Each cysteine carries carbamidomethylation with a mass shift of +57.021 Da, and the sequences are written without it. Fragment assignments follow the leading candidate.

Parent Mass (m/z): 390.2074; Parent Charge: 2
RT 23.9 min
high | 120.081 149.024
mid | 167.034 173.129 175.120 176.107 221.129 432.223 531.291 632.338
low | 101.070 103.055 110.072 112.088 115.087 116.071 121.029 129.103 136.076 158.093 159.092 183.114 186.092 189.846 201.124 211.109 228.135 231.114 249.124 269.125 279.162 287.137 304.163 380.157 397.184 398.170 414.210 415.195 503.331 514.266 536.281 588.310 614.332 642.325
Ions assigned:
mz,ion
112.09,imm(R-NH3)
120.08,imm(F)
158.09,y1-NH3+
173.13,internal-TV-CO
175.12,y1+
183.11,internal-TV-H2O
201.12,internal-TV
221.13,a2+
231.11,b2-H2O+
249.12,b2+
414.21,y4-H2O+
415.20,y4-NH3+
432.22,y4+
514.27,y5-NH3+
531.29,y5+
614.33,y6-H2O+
632.34,y6+
Assignment: FTVADAR (prob. 0.95)
Mods: none
Formula: C34H54N10O11
Error: +3.7 ppm
Bond coverage: 4 of 6
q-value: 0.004
Protein match: Protein-(Glutamine-N5) methyltransferase, release factor-specific (HMPREF9195_01911, A0AA87NKZ4)
Position in protein: 2-8
Observed mass: 778.400 Da
Order not shown by the fragments: A4-A6

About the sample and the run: Conditions of this sample: material: cell pellet. Cleaved with trypsin. Spectra were acquired on Q Exactive.